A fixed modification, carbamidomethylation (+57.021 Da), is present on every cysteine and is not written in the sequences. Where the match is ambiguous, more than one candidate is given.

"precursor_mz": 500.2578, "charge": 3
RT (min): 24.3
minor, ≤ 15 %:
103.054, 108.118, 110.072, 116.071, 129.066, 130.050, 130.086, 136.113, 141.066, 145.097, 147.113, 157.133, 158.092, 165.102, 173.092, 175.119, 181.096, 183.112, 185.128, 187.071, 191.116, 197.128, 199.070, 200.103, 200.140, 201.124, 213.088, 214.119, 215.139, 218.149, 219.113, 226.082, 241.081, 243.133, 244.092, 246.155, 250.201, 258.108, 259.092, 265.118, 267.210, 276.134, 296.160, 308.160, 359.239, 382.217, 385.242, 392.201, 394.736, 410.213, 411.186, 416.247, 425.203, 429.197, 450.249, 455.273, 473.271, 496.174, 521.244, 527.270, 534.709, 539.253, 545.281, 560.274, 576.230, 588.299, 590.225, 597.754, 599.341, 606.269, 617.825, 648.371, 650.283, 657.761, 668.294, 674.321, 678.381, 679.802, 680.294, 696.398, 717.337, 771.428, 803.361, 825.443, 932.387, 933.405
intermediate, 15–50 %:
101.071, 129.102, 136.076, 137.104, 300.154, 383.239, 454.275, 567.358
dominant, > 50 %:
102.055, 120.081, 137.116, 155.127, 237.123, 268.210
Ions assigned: 137.12 [y1-H2O], 102.06 [imm. E], 268.21 [y2], 155.13 [y1], 237.12 [a2], 136.08 [imm. Y], 454.28 [y4], 567.36 [y5], 300.15 [int LAD], 383.24 [y3], 674.32 [b6], 696.40 [y6], 803.36 [b7], 250.20 [y2-H2O], 410.21 [int K(+8)GSE], 545.28 [b5], 265.12 [b2], 527.27 [b5-H2O], 825.44 [y7], 678.38 [y6-H2O], 429.20 [int ELAD], 617.83 [y11++]
Proposed sequence: TYK(+8)GSEEELADIK(+8) (99%)
Mods: a heavy SILAC label on K3 and a heavy SILAC label on K13
Theoretical neutral mass: 1497.7534 Da
Taxon: Homo sapiens
Neutral mass: 1497.752 Da
Order not shown by the fragments: T1-Y2, K3-S5

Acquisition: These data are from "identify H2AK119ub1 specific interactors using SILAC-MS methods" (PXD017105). Species: Homo sapiens. Protease: trypsin. MS instrument: Q Exactive | fragmentation: HCD.